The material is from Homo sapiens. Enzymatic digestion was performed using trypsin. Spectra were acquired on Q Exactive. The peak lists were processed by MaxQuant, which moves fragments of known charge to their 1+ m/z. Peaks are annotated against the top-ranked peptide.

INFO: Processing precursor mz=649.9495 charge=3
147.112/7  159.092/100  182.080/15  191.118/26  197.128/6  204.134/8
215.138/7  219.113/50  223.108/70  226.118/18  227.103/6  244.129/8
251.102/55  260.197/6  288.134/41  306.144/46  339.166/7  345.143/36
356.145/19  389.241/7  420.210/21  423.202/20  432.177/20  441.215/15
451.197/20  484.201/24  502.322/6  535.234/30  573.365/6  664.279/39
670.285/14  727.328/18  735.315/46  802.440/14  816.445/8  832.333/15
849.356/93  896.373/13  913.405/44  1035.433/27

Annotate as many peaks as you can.
147.112 = y1; 204.134 = y2; 420.210 = y4; 535.234 = y5; 664.279 = y6; 735.315 = y7; 849.356 = y8; 1035.433 = y9; 244.129 = b2; 727.328 = b6; 913.405 = b7; 832.333 = y8-NH3; 226.118 = b2-H2O; 227.103 = b2-NH3; 896.373 = b7-NH3; 356.145 = int(PEE); 484.201 = int(PEEQ); 670.285 = int(PEEQW); 159.092 = imm W

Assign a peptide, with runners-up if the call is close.
DKPEEQWWNAEDSEGK 99%

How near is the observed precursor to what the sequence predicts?
The m/z should be 649.9500 in theory, so the error is -0.8 ppm.

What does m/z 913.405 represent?
It is b7 at m/z 913.405: the first 7 residues (DKPEEQW), charge 1+.

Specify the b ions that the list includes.
b2, b6 and b7.

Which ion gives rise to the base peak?
The peak at m/z 159.092 is assigned to imm W, which represents the immonium ion of tryptophan.